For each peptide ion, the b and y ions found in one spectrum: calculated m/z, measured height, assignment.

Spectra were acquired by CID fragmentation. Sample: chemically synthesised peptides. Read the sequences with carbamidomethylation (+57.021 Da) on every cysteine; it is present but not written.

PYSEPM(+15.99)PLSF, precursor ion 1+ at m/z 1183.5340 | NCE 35
• 1086.481(1) <y9>
• 1018.455(29) <b9>
• 931.423(25) <b8>
• 923.418(6) <y8>
• 836.386(2) <y7>
• 818.339(1) <b7>
• 721.286(22) <b6>
• 707.343(100) <y6>
• 610.291(2) <y5>
• 574.251(2) <b5>
• 477.198(6) <b4>
• 463.255(29) <y4>
• 366.202(1) <y3>
• 348.155(1) <b3>

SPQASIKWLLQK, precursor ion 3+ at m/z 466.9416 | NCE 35
• 1214.726(1) <y10>
• 1124.646(1) <b10>
• 1086.667(1) <y9>
• 1015.630(1) <y8>
• 1011.562(1) <b9>
• 928.598(1) <y7>
• 898.478(1) <b8>
• 815.514(2) <y6>
• 712.399(3) <b7>
• 687.419(19) <y5>
• 656.393(19) <y11++>
• 626.856(2) <b11++>
• 607.866(100) <y10++>
• 584.304(4) <b6>
• 562.827(2) <b10++>
• 543.837(34) <y9++>
• 508.319(14) <y8++>
• 506.285(3) <b9++>
• 501.340(10) <y4>
• 471.220(1) <b5>
• 449.743(4) <b8++>
• 408.261(8) <y6++>
• 388.255(10) <y3>
• 384.188(4) <b4>
• 356.703(2) <b7++>
• 344.213(9) <y5++>
• 313.151(2) <b3>
• 275.171(2) <y2>
• 251.173(1) <y4++>
• 194.631(1) <y3++>
• 185.092(9) <b2>
• 147.113(2) <y1>
• 138.089(1) <y2++>

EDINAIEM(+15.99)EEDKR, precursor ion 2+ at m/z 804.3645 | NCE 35
• 1478.679(1) <y12>
• 1433.610(3) <b12>
• 1363.652(3) <y11>
• 1305.515(55) <b11>
• 1250.568(9) <y10>
• 1190.488(7) <b10>
• 1136.525(25) <y9>
• 1065.488(47) <y8>
• 1061.446(9) <b9>
• 952.404(82) <y7>
• 932.403(3) <b8>
• 823.361(26) <y6>
• 785.368(11) <b7>
• 739.843(14) <y12++>
• 717.309(3) <b12++>
• 682.330(100) <y11++>
• 676.326(19) <y5>
• 656.325(18) <b6>
• 625.788(30) <y10++>
• 568.766(8) <y9++>
• 547.283(10) <y4>
• 543.241(20) <b5>
• 533.248(4) <y8++>
• 472.204(4) <b4>
• 418.241(10) <y3>
• 412.184(2) <y6++>
• 358.161(4) <b3>
• 303.214(75) <y2>
• 245.077(2) <b2>

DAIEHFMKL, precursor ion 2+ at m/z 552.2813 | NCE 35
• 988.528(1) <y8>
• 972.461(22) <b8>
• 917.491(11) <y7>
• 844.366(100) <b7>
• 804.407(53) <y6>
• 713.325(29) <b6>
• 675.365(39) <y5>
• 566.257(8) <b5>
• 538.306(29) <y4>
• 494.768(94) <y8++>
• 486.734(56) <b8++>
• 459.249(45) <y7++>
• 429.198(19) <b4>
• 402.707(5) <y6++>
• 391.237(11) <y3>
• 357.166(4) <b6++>
• 338.186(7) <y5++>
• 300.155(8) <b3>
• 260.197(24) <y2>
• 187.071(7) <b2>

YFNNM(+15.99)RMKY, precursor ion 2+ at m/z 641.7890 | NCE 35
• 1119.507(1) <y8>
• 1101.497(4) <b8>
• 973.402(59) <b7>
• 972.439(39) <y7>
• 858.396(16) <y6>
• 842.361(12) <b6>
• 744.353(7) <y5>
• 686.260(3) <b5>
• 597.318(17) <y4>
• 560.257(90) <y8++>
• 551.252(100) <b8++>
• 539.225(10) <b4>
• 487.205(37) <b7++>
• 486.723(37) <y7++>
• 441.217(10) <y3>
• 425.182(7) <b3>
• 421.684(4) <b6++>
• 311.139(27) <b2>
• 310.176(15) <y2>
• 299.163(1) <y4++>
• 182.081(1) <y1>

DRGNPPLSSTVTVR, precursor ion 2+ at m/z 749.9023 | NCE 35
• 1324.686(5) <b13>
• 1227.669(11) <y12>
• 1225.617(2) <b12>
• 1170.648(2) <y11>
• 1124.569(4) <b11>
• 1056.605(23) <y10>
• 1025.501(1) <b10>
• 959.552(8) <y9>
• 924.453(1) <b9>
• 862.499(1) <y8>
• 837.421(2) <b8>
• 692.389(100) <y13++>
• 662.383(4) <y6>
• 637.305(1) <b6>
• 614.338(1) <y12++>
• 613.312(2) <b12++>
• 575.351(4) <y5>
• 540.253(1) <b5>
• 528.806(15) <y10++>
• 513.254(1) <b10++>
• 480.280(1) <y9++>
• 474.303(1) <y4>
• 443.200(9) <b4>
• 419.214(1) <b8++>
• 375.235(2) <y3>
• 375.211(2) <y7++>
• 329.157(1) <b3>
• 274.187(1) <y2>
• 272.135(3) <b2>